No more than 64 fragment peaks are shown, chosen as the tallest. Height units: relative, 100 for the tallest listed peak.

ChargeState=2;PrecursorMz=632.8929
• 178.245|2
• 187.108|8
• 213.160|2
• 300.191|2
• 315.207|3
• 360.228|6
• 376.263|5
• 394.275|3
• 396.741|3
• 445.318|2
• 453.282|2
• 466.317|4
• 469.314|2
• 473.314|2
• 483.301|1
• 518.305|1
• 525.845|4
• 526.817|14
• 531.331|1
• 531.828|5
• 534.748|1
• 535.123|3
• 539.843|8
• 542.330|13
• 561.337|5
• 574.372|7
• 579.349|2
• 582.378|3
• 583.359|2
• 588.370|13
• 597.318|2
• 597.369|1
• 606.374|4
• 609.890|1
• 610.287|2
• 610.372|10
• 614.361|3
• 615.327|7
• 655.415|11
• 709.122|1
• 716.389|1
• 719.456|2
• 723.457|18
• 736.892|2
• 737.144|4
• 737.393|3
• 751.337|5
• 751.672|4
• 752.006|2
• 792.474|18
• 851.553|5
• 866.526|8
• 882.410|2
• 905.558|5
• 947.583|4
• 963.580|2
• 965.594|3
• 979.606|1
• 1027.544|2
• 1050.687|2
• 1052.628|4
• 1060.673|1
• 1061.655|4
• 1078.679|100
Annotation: 187.108 = y2 +PA, 300.191 = y3 +L, 542.330 = y5 +KN, 655.415 = y6 +I, 792.474 = y7 +H, 396.741 = y7^2+, 905.558 = y8 +L, 453.282 = y8^2+, 1052.628 = y9 +F, 526.817 = y9^2+, 583.359 = y10^2+ +L, 213.160 = b2 +VL, 360.228 = b3 +F, 473.314 = b4 +L, 610.372 = b5 +H, 723.457 = b6 +I, 851.553 = b7 +K, 965.594 = b8 +N, 483.301 = b8^2+, 1078.679 = b9 +L, 539.843 = b9^2+, 588.370 = b10^2+ +P, 518.305 = y9-NH3^2+, 947.583 = b8-H2O, 1060.673 = b9-H2O, 1061.655 = b9-NH3, 531.331 = b9-NH3^2+, 445.318 = a4, 582.378 = a5, 1050.687 = a9, 469.314 = IKNL internal
Assignment: VLFLHIKNLPA, 0.99
Mods: none
Monoisotopic mass: 1263.7703 Da
Explained intensity: 72%
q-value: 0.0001
Source protein: Ficolin-1 (FCN1, O00602)
Taxon: Homo sapiens
Precursor neutral mass: 1263.771 Da

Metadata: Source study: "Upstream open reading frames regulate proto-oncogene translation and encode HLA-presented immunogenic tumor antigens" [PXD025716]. The sample analysed here came from Homo sapiens. Immunopeptidome study searching for HLA class I ligands derived from upstream open reading frames (uORFs) in malignant and benign tissues to find tumor-associated antigens. This deposit holds only benign CD34-enriched hematopoietic progenitor cells from five donors, each measured in 3 to 5 technical replicate injections. Recorded for this sample: material: CD34-enriched hematopoietic progenitor cells from mobilized blood; clinical group: benign (no hematological malignancy); extract: HLA class I peptides (W6/32 immunoaffinity); method: nano-LC-MS/MS, Orbitrap Fusion Lumos, CID, positive. Measurement was carried out with no protease digestion. Dissociation method: CID.